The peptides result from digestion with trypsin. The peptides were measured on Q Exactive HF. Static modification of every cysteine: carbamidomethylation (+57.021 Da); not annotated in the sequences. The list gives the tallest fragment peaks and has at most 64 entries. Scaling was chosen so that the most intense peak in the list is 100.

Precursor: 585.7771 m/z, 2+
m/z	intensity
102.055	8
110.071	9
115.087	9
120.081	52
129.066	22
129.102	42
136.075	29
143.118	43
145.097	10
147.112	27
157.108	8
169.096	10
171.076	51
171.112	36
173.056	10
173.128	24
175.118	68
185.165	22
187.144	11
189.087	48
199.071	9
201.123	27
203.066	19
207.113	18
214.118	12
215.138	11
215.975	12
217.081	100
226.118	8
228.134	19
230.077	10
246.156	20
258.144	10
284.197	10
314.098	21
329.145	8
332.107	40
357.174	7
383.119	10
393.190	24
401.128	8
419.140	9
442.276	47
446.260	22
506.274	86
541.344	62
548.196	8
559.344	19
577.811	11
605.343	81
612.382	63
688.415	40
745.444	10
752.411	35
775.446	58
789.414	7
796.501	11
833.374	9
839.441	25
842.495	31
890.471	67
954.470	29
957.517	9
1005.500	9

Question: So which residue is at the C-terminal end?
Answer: The residue is arginine (R).

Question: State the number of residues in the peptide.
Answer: Number of residues: 10.

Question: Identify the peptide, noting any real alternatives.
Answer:
1) TDDSFVIM(ox)AR: secure, 99%

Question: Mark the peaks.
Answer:
- y(1), 175.118
- y(2), 246.156
- y(3), 393.190
- y(4), 506.274
- y(5), 605.343
- y(6), 752.411
- y(7), 839.441
- y(8), 954.470
- b(2), 217.081
- b(3), 332.107
- b(4), 419.140
- y(1)-18, 157.108
- y(4)-64, 442.276
- y(5)-64, 541.344
- y(6)-64, 688.415
- y(7)-64, 775.446
- y(8)-64, 890.471
- y(9)-64, 1005.500
- b(2)-18, 199.071
- b(3)-18, 314.098
- b(4)-18, 401.128
- b(5)-18, 548.196
- a(2), 189.087
- Imm-F, 120.081